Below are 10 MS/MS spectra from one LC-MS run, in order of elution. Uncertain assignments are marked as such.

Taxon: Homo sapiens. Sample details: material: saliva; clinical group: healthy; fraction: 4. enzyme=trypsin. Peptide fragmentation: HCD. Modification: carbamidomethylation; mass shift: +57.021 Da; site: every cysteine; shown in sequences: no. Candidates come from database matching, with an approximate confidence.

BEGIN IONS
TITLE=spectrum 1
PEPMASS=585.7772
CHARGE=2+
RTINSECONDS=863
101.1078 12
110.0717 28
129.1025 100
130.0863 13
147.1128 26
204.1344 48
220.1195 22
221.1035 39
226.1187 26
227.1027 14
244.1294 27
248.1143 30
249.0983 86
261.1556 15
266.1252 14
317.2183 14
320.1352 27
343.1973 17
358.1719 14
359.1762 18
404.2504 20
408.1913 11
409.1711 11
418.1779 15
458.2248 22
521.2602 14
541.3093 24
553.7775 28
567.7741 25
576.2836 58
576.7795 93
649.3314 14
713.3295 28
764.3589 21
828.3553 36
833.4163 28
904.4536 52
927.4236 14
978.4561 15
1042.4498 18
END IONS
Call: QHAYEHSLGK with an M+1 precursor
Estimated confidence: 85%
Next best: something else [15%]
Modified residues: none
Assigned peaks:
101.11	Imm-K
110.07	Imm-H
129.10	y(1)-H2O
130.09	y(1)-NH3
147.11	y(1)
204.13	y(2)
248.11	b(2)-H2O
249.10	b(2)-NH3
266.13	b(2)
317.22	y(3)
320.14	b(3)-NH3
404.25	y(4)
418.18	b(7)-H2O²⁺
521.26	y(9)²⁺
541.31	y(5)
576.28	precursor-H2O²⁺
576.78	precursor-NH3²⁺
833.42	y(7)
904.45	y(8)
Apparently also in the isolation window: KDVDAAYM[+15.9949]NK/2 at m/z 585.78, with b(2) 244.13, y(2) 261.16, b(3) 343.20, y(3) 408.19, b(4) 458.22, y(6) 713.33, y(7) 828.36, y(8) 927.42, y(9) 1042.45

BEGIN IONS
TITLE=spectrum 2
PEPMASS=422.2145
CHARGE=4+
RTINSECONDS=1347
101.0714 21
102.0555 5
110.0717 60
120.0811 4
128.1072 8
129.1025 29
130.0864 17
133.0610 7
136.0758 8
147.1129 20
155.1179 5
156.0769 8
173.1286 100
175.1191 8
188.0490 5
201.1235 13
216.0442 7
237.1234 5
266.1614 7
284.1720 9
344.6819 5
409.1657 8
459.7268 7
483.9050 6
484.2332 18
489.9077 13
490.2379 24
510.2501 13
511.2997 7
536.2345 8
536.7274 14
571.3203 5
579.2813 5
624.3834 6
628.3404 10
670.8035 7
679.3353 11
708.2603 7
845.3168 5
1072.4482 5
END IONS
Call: TVQGSGHQ[+0.9840]EHINIHK
Estimated confidence: 80%
Next best: TVQ[+0.9840]GSGHQEHINIHK [5%]
The peaks do not settle the modification site.
Assigned peaks for the leading candidate:
101.07	Imm-Q
102.06	Imm-E
110.07	Imm-H
129.10	y(1)-H2O
130.09	y(1)-NH3
147.11	y(1)
173.13	a(2)
201.12	b(2)
266.16	y(2)-H2O
284.17	y(2)
511.30	y(4)
624.38	y(5)
679.34	y(12)²⁺

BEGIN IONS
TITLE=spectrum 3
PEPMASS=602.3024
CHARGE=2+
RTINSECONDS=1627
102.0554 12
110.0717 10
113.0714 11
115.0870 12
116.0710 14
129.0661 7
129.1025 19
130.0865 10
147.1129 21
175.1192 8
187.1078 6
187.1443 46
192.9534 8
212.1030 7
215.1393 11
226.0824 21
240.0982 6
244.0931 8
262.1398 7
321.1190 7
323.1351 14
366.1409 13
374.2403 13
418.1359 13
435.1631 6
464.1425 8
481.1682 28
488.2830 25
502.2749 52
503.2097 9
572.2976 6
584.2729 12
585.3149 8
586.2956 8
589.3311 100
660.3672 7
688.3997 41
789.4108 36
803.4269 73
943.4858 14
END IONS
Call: ENR[+0.9840]DVTNGGIK
Estimated confidence: 99%
Next best: none found
Modified residues: citrullination on R3
Assigned peaks:
102.06	a(1)
129.10	y(1)-H2O
130.09	y(1)-NH3
147.11	y(1)
226.08	b(2)-H2O
244.09	b(2)
374.24	y(4)
488.28	y(5)
589.33	y(6)
688.40	y(7)
803.43	y(8)
943.49	y(9)-NH3

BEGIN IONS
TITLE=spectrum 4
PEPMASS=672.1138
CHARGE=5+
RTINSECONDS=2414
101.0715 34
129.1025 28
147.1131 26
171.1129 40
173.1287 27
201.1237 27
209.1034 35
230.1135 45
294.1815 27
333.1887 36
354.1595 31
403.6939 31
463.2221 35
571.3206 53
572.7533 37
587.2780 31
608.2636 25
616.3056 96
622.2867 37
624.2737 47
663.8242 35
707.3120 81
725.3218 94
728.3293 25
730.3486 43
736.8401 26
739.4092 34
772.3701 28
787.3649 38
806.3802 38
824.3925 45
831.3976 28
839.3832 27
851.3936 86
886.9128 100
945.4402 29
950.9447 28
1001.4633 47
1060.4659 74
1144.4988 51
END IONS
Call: AHQTGETVTGSGTQTQAGATQTVEQDSSHQTGR
Estimated confidence: 90%
Next best: none found
Modified residues: none
Assigned peaks:
101.07	Imm-Q
173.13	int. TV-CO
201.12	int. TV
209.10	b(2)
230.11	int. QT
333.19	y(3)
354.16	b(7)-H2O²⁺
403.69	b(8)-H2O²⁺
463.22	b(9)²⁺
572.75	y(10)²⁺
622.29	y(11)²⁺
624.27	b(6)
707.31	b(7)-H2O
725.32	b(7)
728.33	y(13)-NH3²⁺
736.84	y(13)²⁺
772.37	y(7)
787.36	y(14)²⁺
806.38	b(8)-H2O
824.39	b(8)
851.39	y(16)²⁺
886.91	y(17)²⁺
950.94	y(18)²⁺
1001.46	y(19)²⁺
1144.50	y(10)

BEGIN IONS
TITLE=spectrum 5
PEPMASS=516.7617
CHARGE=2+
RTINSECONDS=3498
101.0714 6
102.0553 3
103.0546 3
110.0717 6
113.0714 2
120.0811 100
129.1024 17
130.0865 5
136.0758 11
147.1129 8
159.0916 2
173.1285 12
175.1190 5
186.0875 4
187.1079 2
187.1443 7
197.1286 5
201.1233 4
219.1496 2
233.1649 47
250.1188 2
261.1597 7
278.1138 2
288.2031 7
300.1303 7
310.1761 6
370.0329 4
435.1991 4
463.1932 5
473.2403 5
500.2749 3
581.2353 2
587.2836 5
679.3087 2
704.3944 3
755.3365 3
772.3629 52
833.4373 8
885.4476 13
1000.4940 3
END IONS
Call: FLGQNYYK
Estimated confidence: 99%
Next best: none found
Modified residues: none
Assigned peaks:
101.07	Imm-Q
120.08	Imm-F
129.10	y(1)-H2O
130.09	y(1)-NH3
136.08	Imm-Y
147.11	y(1)
186.09	int. GQ
233.16	a(2)
250.12	int. NY-CO
261.16	b(2)
278.11	int. NY
300.13	int. GQN
310.18	y(2)
463.19	int. GQNY
473.24	y(3)
587.28	y(4)
755.34	y(6)-NH3
772.36	y(6)
885.45	y(7)

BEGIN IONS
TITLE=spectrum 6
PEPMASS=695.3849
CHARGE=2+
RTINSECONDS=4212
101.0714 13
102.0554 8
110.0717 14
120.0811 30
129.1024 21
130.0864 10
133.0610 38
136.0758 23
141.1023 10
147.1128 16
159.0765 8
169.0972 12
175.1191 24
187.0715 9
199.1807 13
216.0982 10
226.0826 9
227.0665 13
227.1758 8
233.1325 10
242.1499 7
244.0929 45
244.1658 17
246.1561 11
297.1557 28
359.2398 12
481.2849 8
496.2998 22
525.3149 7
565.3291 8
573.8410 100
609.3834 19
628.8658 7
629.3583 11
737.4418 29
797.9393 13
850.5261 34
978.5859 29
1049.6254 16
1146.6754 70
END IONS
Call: DQPAQLQLHLAR
Estimated confidence: 99%
Next best: none found
Modified residues: none
Assigned peaks:
101.07	Imm-Q
110.07	Imm-H
141.10	int. PA-CO
169.10	int. PA
175.12	y(1)
216.10	a(2)
226.08	b(2)-H2O
227.07	b(2)-NH3
242.15	int. QL
244.09	b(2)
246.16	y(2)
297.16	int. QPA
359.24	y(3)
481.28	y(8)-NH3²⁺
496.30	y(4)
525.31	y(9)²⁺
565.33	y(10)-NH3²⁺
573.84	y(10)²⁺
609.38	y(5)
629.36	y(11)-NH3²⁺
737.44	y(6)
850.53	y(7)
978.59	y(8)
1049.63	y(9)
1146.68	y(10)

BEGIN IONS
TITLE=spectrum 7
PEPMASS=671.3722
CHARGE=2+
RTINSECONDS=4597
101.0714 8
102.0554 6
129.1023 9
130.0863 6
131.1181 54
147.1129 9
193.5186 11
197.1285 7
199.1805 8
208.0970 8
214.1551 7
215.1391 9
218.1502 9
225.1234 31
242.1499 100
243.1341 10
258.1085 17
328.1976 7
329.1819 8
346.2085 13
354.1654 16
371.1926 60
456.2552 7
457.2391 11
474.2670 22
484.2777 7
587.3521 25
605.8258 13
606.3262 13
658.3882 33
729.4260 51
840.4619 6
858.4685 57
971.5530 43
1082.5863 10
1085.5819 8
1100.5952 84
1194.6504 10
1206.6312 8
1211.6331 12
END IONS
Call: LQELQ[+0.9840]AALQQAK
Estimated confidence: 99%
Next best: none found
Modified residues: deamidation on Q5
Assigned peaks:
101.07	Imm-Q
102.06	Imm-E
129.10	y(1)-H2O
130.09	y(1)-NH3
147.11	y(1)
214.16	a(2)
215.14	int. EL-CO
218.15	y(2)
225.12	b(2)-NH3
242.15	b(2)
243.13	int. EL
258.11	int. QE
328.20	y(3)-H2O
329.18	y(3)-NH3
346.21	y(3)
354.17	b(3)-NH3
371.19	b(3)
456.26	y(4)-H2O
457.24	y(4)-NH3
474.27	y(4)
484.28	b(4)
587.35	y(5)
605.83	y(11)-H2O²⁺
606.33	y(11)-H2O²⁺ isotope
658.39	y(6)
729.43	y(7)
858.47	y(8)
971.55	y(9)
1082.59	y(10)-H2O
1100.60	y(10)
1211.63	y(11)-NH3

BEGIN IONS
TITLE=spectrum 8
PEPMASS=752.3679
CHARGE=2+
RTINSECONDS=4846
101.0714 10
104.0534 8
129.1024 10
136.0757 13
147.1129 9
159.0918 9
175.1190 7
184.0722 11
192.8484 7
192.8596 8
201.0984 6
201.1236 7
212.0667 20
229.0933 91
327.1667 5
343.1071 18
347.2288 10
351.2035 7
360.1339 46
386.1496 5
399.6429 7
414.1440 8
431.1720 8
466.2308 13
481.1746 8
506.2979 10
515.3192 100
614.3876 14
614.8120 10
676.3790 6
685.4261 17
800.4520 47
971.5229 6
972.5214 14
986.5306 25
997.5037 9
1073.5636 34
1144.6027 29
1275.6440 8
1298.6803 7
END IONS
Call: NNMASWN[+0.9840]AVPASIK
Estimated confidence: 99%
Next best: none found
Modified residues: deamidation on N7
Assigned peaks:
104.05	Imm-M
129.10	y(1)-H2O
147.11	y(1)
159.09	Imm-W
201.10	a(2)
201.12	int. SI
212.07	b(2)-NH3
229.09	b(2)
343.11	b(3)-NH3
347.23	y(3)
360.13	b(3)
414.14	b(4)-NH3
431.17	b(4)
515.32	y(5)
614.39	y(6)
685.43	y(7)
800.45	y(8)
986.53	y(9)
1073.56	y(10)
1144.60	y(11)
1275.64	y(12)

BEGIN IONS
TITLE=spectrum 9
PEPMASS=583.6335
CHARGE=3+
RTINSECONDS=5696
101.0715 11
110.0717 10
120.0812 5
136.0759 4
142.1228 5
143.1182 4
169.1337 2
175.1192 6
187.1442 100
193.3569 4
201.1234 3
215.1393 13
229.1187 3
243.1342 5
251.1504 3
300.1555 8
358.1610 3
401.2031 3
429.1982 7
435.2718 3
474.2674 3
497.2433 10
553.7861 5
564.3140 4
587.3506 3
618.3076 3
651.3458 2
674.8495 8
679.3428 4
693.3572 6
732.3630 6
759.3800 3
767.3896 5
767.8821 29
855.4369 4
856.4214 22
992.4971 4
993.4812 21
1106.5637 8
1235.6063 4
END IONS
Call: TIADLELHYQ[+0.9840]EFIR
Estimated confidence: 99%
Next best: none found
Modified residues: deamidation on Q10
Assigned peaks:
110.07	Imm-H
120.08	Imm-F
136.08	Imm-Y
175.12	y(1)
187.14	a(2)
201.12	int. DL-CO
215.14	b(2)
229.12	int. DL
243.13	int. LE
251.15	int. LH
300.16	int. IAD
358.16	int. DLE
401.20	b(4)
429.20	int. ADLE
435.27	y(3)
497.24	y(7)²⁺
553.79	y(8)²⁺
564.31	y(4)
618.31	y(9)²⁺
674.85	y(10)²⁺
693.36	y(5)
732.36	y(11)²⁺
767.88	y(12)²⁺
856.42	y(6)
993.48	y(7)
1106.56	y(8)
1235.61	y(9)

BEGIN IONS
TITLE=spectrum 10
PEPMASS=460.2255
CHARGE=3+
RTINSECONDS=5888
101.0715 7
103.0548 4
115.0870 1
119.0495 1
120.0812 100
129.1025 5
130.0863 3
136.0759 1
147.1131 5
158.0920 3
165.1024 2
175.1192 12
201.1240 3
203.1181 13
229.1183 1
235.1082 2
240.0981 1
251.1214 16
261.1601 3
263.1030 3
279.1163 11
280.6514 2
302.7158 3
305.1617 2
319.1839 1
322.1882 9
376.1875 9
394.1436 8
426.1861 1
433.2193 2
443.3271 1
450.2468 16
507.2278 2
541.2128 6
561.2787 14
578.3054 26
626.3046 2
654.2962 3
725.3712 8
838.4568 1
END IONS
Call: FMFDLFQQFR
Estimated confidence: 99%
Next best: none found
Modified residues: none
Assigned peaks:
101.07	Imm-Q
120.08	Imm-F
158.09	y(1)-NH3
175.12	y(1)
201.12	int. DL-CO
229.12	int. DL
235.11	int. FD-CO
251.12	a(2)
261.16	int. LF
263.10	int. FD
279.12	b(2)
305.16	y(2)-NH3
322.19	y(2)
376.19	int. FDL
394.14	int. MFD
426.19	b(3)
433.22	y(3)-NH3
450.25	y(3)
507.23	int. MFDL
541.21	b(4)
561.28	y(4)-NH3
578.31	y(4)
626.30	a(5)
654.30	b(5)
725.37	y(5)
838.46	y(6)